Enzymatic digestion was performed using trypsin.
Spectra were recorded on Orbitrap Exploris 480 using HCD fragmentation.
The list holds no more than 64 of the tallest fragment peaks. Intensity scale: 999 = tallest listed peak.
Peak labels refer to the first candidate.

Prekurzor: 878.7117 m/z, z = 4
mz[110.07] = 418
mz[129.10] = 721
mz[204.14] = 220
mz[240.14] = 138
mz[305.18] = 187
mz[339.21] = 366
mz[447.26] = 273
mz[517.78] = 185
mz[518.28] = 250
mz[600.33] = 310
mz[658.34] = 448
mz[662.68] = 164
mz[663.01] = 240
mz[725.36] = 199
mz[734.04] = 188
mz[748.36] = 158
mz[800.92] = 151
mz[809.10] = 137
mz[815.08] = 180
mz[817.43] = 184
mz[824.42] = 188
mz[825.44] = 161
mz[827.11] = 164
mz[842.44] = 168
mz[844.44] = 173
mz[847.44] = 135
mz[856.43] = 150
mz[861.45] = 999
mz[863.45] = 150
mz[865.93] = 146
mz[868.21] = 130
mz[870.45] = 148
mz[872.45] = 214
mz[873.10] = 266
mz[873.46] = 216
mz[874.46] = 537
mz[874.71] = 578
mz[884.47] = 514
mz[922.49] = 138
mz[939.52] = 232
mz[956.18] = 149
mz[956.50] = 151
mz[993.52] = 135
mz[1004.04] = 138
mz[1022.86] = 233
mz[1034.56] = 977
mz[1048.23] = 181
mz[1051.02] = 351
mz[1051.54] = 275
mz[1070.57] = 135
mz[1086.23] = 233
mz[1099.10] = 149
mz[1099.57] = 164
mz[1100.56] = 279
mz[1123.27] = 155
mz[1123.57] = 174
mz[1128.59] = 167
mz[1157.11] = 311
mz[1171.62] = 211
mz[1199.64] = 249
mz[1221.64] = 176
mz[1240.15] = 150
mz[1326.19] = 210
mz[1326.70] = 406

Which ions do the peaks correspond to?
204.14 is y2, 305.18 is y3, 447.26 is y5, 725.36 is y7, 824.42 is y8, 1034.56 is y10, 517.78 is y10++, 1171.62 is y11, 658.34 is y13++, 800.92 is y16++, 993.52 is y19++, 662.68 is y19+++, 1051.02 is y20++, 1100.56 is y21++, 734.04 is y21+++, 1157.11 is y22++, 1326.19 is y25++, 884.47 is y25+++, 1128.59 is y31+++, 518.28 is b4, 748.36 is b6, 861.45 is b7, 1199.64 is b10, 600.33 is b10++, 956.50 is b16++, 1099.10 is b19++, 129.10 is y1-H2O, 856.43 is y17-H2O++, 240.14 is b2-NH3, 844.44 is b7-NH3, 874.46 is precursor-NH3++++, 339.21 is internal PIQ, 110.07 is immonium H, 663.01 is y19+++ isotope, 874.71 is precursor-NH3++++ isotope

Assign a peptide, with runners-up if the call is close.
KQNFETIPIQIVDKQEGIDGSHPLVYDAATGK
ID confidence: very high

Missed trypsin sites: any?
2 missed: after K1 and K14.

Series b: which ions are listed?
b4, b6, b7, b10, b16 and b19.

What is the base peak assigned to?
The peak at m/z 861.45 is assigned to b7, which represents the first 7 residues (KQNFETI), charge 1+.